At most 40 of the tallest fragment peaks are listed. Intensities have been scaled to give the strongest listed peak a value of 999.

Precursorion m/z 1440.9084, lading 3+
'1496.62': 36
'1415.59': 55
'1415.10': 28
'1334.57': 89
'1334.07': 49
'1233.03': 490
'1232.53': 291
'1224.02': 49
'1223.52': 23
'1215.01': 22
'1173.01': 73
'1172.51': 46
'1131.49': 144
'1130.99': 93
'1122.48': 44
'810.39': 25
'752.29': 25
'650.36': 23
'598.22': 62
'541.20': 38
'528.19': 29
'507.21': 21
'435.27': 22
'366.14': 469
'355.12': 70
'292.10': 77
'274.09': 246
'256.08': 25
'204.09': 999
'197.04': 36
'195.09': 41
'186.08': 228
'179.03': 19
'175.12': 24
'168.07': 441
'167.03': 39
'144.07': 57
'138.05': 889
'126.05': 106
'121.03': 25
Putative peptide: GHC[Carbamidomethyl]WGPGPTQC[Carbamidomethyl]VN[Glycan:HexNAc4Hex5Fuc1NeuAc1]C[Carbamidomethyl]SQFLR [fairly high]
PTMs: carbamidomethylation on C3, carbamidomethylation on C11, an N-glycan of composition HexNAc4Hex5Fuc1NeuAc1 on N13 and carbamidomethylation on C14 | Bonds covered: 9 of 18 | Protein: Receptor tyrosine-protein kinase erbB-2 (ERBB2, P04626) | Residues: 518-536 | Residues the ladder does not order: G1-H2, P6-G7, P8-N13, S15-Q16, F17-L18
Peak identities: HexNAc fragment 138.05, HexNAc fragment 144.07, HexNAc-2H2O 168.07, y1 175.12, HexNAc-H2O 186.08, b2 195.09, HexNAc 204.09, NeuAc-H2O 274.09, NeuAc 292.10, b3 355.12, HexHexNAc 366.14, y3 435.27, Hex2HexNAc 528.19, b4 541.20, b5 598.22, y5 650.36, b7 752.29, y6 810.39, Y0++ 1130.99, Y0++ iso1 1131.49, Y1++ 1232.53, Y1++ iso1 1233.03, Y2++ 1334.07, Y2++ iso1 1334.57, Y3++ 1415.10, Y3++ iso1 1415.59

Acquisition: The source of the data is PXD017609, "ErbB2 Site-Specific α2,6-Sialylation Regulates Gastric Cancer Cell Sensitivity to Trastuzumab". Organism of origin: Homo sapiens. The digest was prepared with trypsin. Mass spectrometer: Orbitrap Fusion. Fragmentation method: HCD.